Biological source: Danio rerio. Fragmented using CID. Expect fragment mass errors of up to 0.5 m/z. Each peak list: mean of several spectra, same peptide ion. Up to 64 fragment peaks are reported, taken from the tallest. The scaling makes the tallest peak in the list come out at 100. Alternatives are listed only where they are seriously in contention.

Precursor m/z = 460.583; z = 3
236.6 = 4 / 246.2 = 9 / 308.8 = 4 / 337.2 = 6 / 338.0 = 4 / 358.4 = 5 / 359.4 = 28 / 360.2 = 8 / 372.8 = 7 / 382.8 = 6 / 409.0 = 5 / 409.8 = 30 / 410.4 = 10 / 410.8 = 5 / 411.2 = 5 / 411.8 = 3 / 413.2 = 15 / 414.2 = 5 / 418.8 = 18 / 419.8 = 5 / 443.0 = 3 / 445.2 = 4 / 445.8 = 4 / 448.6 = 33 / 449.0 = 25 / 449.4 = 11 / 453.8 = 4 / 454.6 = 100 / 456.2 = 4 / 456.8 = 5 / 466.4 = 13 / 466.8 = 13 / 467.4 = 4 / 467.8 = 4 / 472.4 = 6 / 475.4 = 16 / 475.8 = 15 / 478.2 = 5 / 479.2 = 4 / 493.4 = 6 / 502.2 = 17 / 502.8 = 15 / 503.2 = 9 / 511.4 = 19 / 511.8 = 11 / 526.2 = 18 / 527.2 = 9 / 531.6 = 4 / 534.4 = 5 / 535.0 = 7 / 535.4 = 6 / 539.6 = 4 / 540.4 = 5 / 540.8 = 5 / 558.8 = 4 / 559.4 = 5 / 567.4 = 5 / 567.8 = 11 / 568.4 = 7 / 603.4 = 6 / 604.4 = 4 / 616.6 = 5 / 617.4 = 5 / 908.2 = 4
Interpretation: EVAMLGYGSLIAR
Estimated confidence: secure
Formula: C61H102N16O18S
Theoretical neutral mass: 1378.7279 Da
Explained intensity: 33%
Peak labels:
ion	m/z
y(8)-H2O 2+	409.8
y(3)	359.4
b(10) 2+	511.4
y(8) 2+	418.8
b(5)-H2O	526.2
b(10)-H2O 2+	502.2
y(9) 2+	475.4
b(4)-H2O	413.2
y(9)-H2O 2+	466.4
y(2)	246.2
y(3) iso1	360.2
y(4)	472.4
y(5)	559.4
b(4)-H2O iso1	414.2
y(10) 2+	540.8
y(6) 2+	308.8